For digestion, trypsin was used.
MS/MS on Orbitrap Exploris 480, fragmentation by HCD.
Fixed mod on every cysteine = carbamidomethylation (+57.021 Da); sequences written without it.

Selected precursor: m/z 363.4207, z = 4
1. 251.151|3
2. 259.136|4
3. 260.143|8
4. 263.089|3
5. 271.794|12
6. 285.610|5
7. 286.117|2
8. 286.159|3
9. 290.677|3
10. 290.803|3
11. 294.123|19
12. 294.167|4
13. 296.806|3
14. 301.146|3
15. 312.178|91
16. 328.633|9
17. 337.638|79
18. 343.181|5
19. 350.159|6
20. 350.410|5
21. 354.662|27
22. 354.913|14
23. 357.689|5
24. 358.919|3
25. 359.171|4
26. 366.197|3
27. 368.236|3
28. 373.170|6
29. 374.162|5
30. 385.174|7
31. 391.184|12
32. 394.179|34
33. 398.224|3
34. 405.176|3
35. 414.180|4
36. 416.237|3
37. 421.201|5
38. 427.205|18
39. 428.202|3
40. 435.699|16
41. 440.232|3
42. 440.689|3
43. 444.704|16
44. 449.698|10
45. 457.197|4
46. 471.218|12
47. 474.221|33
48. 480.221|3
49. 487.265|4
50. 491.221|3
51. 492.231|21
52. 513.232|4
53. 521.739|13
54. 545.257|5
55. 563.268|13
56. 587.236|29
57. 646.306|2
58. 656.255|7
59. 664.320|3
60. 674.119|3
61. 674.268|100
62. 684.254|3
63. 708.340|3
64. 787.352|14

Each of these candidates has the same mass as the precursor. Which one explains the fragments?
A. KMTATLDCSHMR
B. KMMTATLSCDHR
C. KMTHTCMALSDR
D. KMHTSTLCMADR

Option B: KMMTATLSCDHR.

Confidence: 99%
Peak identities: 260.143 b2+; 263.089 int(MM); 285.610 y4-NH3++; 294.123 y4++; 294.167 y2-H2O+; 296.806 y7+++; 312.178 y2+; 328.633 y5-H2O++; 337.638 y5++; 358.919 precursor-H2O++++; 359.171 precursor-H2O++++ isotope; 373.170 b3-H2O+; 385.174 y6-H2O++; 391.184 b3+; 394.179 y6++; 427.205 y3+; 435.699 y7-H2O++; 444.704 y7++; 471.218 y8-H2O++; 474.221 b4-H2O+; 480.221 y8++; 492.231 b4+; 521.739 y9-H2O++; 545.257 b5-H2O+; 563.268 b5+; 587.236 y4+; 646.306 b6-H2O+; 656.255 y5-H2O+; 664.320 b6+; 674.268 y5+; 787.352 y6+